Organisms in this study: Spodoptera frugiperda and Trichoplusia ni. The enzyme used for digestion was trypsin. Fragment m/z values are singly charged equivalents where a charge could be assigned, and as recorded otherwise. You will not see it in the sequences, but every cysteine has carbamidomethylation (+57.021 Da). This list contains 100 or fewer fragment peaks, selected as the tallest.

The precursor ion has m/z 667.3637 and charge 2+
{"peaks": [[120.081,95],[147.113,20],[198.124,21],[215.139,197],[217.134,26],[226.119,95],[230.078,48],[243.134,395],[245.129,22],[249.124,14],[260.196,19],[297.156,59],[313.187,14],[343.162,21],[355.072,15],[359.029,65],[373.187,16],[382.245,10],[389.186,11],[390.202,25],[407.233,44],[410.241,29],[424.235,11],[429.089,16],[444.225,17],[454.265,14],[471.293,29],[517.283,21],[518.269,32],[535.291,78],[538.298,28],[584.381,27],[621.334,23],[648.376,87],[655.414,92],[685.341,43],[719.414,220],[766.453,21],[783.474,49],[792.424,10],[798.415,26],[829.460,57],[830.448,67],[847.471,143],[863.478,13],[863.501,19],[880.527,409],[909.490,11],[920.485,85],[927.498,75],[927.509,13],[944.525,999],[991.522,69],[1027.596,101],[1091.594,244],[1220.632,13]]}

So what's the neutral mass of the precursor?
Using (m/z − 1.00728) × 2, the mass is 1332.713 Da.

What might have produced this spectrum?
LEFPQAIQM[+15.9949]LK
Probability: 0.99
Also possible: none close

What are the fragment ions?
944.525 = y8 | 880.527 = y8-CH4SO | 243.134 = b2 | 1091.594 = y9 | 719.414 = y6 | 215.139 = a2 | 847.471 = y7 | 1027.596 = y9-CH4SO | 120.081 = immonium F | 226.119 = internal PQ | 655.414 = y6-CH4SO | 648.376 = y5 | 535.291 = y4 | 927.498 = b8 | 830.448 = y7-NH3 | 297.156 = internal PQA | 783.474 = y7-CH4SO | 407.233 = y3 | 518.269 = y4-NH3 | 410.241 = internal PQAI | 471.293 = y4-CH4SO | 538.298 = internal PQAIQ | 584.381 = y5-CH4SO | 217.134 = internal FP-CO | 390.202 = b3 | 245.129 = internal FP | 517.283 = y4-H2O | 198.124 = internal PQ-CO | 147.113 = y1 | 260.196 = y2 | 444.225 = internal FPQA | 373.187 = internal FPQ | 313.187 = internal QAI | 1220.632 = y10 | 424.235 = y7 2+ | 909.490 = b8-H2O | 389.186 = internal IQM[+15.9949]

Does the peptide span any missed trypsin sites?
The peptide contains none.